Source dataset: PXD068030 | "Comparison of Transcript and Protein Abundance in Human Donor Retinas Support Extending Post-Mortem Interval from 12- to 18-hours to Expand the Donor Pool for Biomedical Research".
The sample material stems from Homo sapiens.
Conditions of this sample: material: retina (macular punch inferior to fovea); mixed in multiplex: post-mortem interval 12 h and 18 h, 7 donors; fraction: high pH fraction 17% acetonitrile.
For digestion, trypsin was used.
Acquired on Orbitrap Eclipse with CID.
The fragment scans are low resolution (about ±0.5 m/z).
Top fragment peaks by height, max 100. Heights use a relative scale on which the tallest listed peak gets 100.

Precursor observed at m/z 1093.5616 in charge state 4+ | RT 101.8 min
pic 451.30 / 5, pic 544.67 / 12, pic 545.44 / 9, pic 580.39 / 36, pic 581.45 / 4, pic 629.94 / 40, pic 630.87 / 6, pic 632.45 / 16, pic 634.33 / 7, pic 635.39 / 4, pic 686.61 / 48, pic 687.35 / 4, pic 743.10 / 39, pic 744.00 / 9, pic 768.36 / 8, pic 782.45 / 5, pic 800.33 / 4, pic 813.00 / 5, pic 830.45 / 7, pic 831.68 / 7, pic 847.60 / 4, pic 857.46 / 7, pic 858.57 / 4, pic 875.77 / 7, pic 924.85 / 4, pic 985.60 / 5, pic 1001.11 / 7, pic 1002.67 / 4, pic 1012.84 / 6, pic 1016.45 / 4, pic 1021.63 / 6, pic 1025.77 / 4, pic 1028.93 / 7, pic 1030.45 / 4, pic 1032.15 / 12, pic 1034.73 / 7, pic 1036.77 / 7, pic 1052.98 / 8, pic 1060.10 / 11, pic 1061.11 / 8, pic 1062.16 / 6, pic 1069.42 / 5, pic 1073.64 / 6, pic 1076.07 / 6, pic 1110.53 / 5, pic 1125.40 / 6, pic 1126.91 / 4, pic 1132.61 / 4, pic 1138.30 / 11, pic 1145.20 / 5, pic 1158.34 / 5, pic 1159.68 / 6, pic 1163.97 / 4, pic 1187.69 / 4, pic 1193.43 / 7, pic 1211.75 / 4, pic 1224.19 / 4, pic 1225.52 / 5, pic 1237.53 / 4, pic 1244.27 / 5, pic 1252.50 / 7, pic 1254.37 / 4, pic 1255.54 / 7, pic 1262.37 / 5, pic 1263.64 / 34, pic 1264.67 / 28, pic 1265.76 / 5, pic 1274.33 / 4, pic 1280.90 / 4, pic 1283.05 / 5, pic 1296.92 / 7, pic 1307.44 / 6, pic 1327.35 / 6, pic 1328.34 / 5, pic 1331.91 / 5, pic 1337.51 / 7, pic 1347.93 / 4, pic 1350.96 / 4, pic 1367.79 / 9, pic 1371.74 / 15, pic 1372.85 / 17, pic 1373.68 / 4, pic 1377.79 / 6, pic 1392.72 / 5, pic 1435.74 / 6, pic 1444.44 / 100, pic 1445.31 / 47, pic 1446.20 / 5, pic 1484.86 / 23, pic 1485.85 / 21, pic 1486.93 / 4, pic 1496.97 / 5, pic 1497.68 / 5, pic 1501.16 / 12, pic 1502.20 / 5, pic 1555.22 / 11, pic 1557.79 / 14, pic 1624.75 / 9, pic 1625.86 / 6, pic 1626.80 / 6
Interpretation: [TMTpro]-AEEPVEEAVIIPGADADAAVGTLVSAAEGAPGEEAEAEK[TMTpro]
Estimated confidence: 90%
PTMs: a TMTpro tag on the N-terminus and a TMTpro tag on K39; Bonds covered: 11 of 38; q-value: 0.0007; Species: Homo sapiens; Stretches of unproven order: A1-E3, P4-V5, E6-A8, P12-D15, A16-G21, T22-A30, P31-A37
Peak labels:
451.30	y(1)
580.39	y(2)
581.45	y(2) iso1
629.94	b(9)++
632.45	y(9)++
634.33	b(3)
635.39	b(3) iso1
686.61	b(10)++
743.10	b(11)++
830.45	b(5)
1032.15	y(18)++
1159.68	b(8)
1263.64	y(9)
1264.67	y(9) iso1
1274.33	y(24)++
1371.74	b(10)
1444.44	y(28)++
1484.86	b(11)
1485.85	b(11) iso1
1501.16	y(29)++
1555.22	b(30)++
1557.79	y(30)++